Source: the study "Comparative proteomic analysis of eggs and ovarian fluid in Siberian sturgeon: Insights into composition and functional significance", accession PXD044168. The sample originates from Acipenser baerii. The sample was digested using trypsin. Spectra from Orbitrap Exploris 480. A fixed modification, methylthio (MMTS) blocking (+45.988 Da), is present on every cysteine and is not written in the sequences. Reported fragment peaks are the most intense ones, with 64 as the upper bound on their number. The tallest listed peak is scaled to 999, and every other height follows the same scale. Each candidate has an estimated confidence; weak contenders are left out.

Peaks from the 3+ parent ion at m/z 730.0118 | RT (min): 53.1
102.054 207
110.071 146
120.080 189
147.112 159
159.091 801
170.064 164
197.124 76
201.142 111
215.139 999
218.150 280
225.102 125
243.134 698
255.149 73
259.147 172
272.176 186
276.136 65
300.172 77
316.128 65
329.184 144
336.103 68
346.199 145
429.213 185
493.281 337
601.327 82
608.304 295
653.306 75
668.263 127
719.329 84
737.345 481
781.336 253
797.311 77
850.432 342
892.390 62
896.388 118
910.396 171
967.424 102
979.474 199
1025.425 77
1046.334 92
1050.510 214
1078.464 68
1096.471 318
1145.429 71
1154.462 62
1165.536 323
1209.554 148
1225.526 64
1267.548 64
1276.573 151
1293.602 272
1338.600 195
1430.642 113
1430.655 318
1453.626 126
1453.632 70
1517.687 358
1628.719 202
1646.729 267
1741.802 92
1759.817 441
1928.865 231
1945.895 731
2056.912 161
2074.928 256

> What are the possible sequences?
IEWLESHQDAEIEDFQAK (prob. 99%)

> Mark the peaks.
102.05	immonium E
110.07	immonium H
120.08	immonium F
147.11	y1
159.09	immonium W
215.14	a2
218.15	y2
243.13	b2
272.18	internal-WL-28
276.14	internal-FQ
300.17	internal-WL
316.13	internal-EW
329.18	y3-17
429.21	b3
493.28	y4
608.30	y5
737.35	y6
850.43	y7
979.47	y8
1050.51	y9
1165.54	y10
1209.55	b10
1276.57	y11-17
1293.60	y11
1338.60	b11
1430.66	y12
1517.69	y13
1628.72	y14-18
1646.73	y14
1741.80	y15-18
1759.82	y15
1928.87	y16-17
1945.90	y16
2056.91	y17-18
2074.93	y17

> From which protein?
Endoplasmic reticulum chaperone BIP (hspa5, A0A3G2LMS4, Acipenser oxyrinchus), residues 599 to 616.

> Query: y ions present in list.
y1, y2, y4, y5, y6, y7, y8, y9, y10, y11, y12, y13, y14, y15, y16 and y17.